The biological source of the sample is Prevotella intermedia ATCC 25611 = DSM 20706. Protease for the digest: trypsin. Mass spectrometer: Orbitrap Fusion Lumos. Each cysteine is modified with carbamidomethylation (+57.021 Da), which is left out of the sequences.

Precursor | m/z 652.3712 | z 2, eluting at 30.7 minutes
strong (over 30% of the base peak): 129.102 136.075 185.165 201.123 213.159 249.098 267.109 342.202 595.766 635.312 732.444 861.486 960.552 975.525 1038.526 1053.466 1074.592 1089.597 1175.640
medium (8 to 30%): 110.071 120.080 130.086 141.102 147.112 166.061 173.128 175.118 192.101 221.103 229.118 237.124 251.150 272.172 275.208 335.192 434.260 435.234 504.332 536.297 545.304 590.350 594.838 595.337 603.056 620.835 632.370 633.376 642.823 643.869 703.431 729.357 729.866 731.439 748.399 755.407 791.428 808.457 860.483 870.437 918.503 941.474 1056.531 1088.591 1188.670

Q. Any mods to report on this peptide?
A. No modifications to list.

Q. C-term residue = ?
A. It is arginine (R).

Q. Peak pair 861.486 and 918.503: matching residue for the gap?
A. A gap of 57.017 fits glycine (G), residue mass 57.021.

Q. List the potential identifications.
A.
1. KTVGGLLAEPYR (prob. 0.99)

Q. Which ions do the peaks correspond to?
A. 136.075 (imm(Y)) | 175.118 (y1) | 435.234 (y3) | 635.312 (y5) | 748.399 (y6) | 861.486 (y7) | 918.503 (y8) | 975.525 (y9) | 1074.592 (y10) | 1175.640 (y11)
Probable second peptide in the scan: IVEVEVESLRK (2+), giving 147.112 (y1) | 213.159 (b2) | 342.202 (b3) | 632.370 (y5) | 731.439 (y6) | 860.483 (y7) | 1088.591 (y9)